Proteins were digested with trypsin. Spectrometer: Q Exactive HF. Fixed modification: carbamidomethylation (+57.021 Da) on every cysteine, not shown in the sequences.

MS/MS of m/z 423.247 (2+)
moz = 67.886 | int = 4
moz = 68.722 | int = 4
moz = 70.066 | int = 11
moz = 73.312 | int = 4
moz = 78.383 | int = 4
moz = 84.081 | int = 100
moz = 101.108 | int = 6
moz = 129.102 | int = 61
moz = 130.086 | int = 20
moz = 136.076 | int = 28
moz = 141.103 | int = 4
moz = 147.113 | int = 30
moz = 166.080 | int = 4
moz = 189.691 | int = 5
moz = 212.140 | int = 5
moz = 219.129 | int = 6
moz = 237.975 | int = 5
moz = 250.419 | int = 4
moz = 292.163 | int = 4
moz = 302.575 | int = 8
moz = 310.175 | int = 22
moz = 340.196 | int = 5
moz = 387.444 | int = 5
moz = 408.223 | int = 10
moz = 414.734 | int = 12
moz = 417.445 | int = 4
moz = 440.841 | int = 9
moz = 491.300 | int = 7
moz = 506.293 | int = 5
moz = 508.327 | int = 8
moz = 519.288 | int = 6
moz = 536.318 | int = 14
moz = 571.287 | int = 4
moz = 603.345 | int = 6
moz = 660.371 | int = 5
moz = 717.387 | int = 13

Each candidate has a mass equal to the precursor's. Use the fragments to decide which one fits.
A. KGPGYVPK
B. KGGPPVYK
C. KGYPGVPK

Candidate B, KGGPPVYK.

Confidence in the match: 0.99
Fragment assignments:
  147.113 y1 +K
  310.175 y2 +Y
  506.293 y4 +PV
  603.345 y5 +P
  660.371 y6 +G
  717.387 y7 +G
  340.196 b4
  219.129 b5++ +P
  536.318 b6 +V
  129.102 y1-H2O
  130.086 y1-NH3
  292.163 y2-H2O
  519.288 b6-NH3
  101.108 a1
  414.734 prec-NH3++
  70.066 Imm-P
  84.081 Imm-K-NH3
  136.076 Imm-Y